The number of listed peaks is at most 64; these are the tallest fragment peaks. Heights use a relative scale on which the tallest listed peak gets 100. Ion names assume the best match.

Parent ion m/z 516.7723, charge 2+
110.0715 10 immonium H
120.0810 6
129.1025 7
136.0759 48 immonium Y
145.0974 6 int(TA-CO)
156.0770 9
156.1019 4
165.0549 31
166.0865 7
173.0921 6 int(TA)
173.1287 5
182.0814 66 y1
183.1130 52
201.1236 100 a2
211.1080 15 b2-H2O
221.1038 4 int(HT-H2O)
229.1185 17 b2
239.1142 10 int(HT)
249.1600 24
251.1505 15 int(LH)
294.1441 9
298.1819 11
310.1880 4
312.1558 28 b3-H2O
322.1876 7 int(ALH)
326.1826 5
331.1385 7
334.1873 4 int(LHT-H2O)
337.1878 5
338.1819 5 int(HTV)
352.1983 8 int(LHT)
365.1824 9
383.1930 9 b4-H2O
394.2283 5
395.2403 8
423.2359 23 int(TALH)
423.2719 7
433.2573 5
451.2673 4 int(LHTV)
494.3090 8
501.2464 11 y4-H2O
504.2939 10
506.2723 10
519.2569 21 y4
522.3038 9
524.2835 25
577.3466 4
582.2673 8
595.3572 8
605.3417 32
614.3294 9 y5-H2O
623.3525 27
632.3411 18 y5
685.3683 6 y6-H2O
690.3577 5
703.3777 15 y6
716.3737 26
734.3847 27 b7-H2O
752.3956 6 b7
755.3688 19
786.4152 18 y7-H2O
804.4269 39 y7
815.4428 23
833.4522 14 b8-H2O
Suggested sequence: EVTALHTVY, probability 0.99
Elemental formula: C47H73N11O15
Theoretical neutral mass: 1031.5288 Da
Bond coverage: 6 of 8
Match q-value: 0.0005
Protein: Formimidoyltransferase-cyclodeaminase (FTCD, O95954)
Position in protein: 242-250
Taxon: Homo sapiens

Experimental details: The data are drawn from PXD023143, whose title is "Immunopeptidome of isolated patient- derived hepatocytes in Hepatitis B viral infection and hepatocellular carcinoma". Source species: Homo sapiens. Recorded for this sample: extract: HLA-I bound peptides (immunoprecipitation). Digestion: none; peptides measured without protease treatment. Which instrument and fragmentation? Orbitrap Fusion Lumos and HCD.